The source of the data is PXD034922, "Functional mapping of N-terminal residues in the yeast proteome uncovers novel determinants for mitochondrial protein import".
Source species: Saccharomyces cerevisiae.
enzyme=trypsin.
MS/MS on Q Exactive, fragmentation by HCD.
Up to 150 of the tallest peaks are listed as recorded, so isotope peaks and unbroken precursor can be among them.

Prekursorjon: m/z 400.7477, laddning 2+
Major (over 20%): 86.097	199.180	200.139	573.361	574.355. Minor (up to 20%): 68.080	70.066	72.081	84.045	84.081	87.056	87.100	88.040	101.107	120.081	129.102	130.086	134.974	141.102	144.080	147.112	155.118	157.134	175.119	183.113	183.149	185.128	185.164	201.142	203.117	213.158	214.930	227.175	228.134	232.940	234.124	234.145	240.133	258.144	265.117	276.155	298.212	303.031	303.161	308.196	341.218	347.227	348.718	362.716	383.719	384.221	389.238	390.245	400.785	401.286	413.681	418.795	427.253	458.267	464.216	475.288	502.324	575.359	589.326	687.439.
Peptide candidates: {"NLALLEK": "confident"}
Modifications: none; Chemical formula: C36H65N9O11; Monoisotopic mass: 799.4804 Da; Share of listed intensity explained: 63%; Bond coverage: 5 of 6; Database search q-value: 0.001; Protein's organism: Saccharomyces cerevisiae; Order not fixed by the main ion series: N1-L2
What each peak is: 84.05 -> imm. E-H2O, 84.08 -> imm. K-NH3, 86.10 -> imm. L/I, 87.06 -> a(1)+, 87.10 -> imm. L/I isotope, 101.11 -> imm. K, 129.10 -> y(1)-H2O+, 130.09 -> y(1)-NH3+, 147.11 -> y(1)+, 157.13 -> int(LA-CO), 185.13 -> int(LA), 199.18 -> int(LL-CO), 200.14 -> a(2)+, 201.14 -> a(2)+ isotope, 227.18 -> int(LL), 228.13 -> b(2)+, 258.14 -> y(2)-H2O+, 276.16 -> y(2)+, 298.21 -> int(LAL), 389.24 -> y(3)+, 390.25 -> y(3)+ isotope, 427.25 -> int(ALLE), 502.32 -> y(4)+, 573.36 -> y(5)+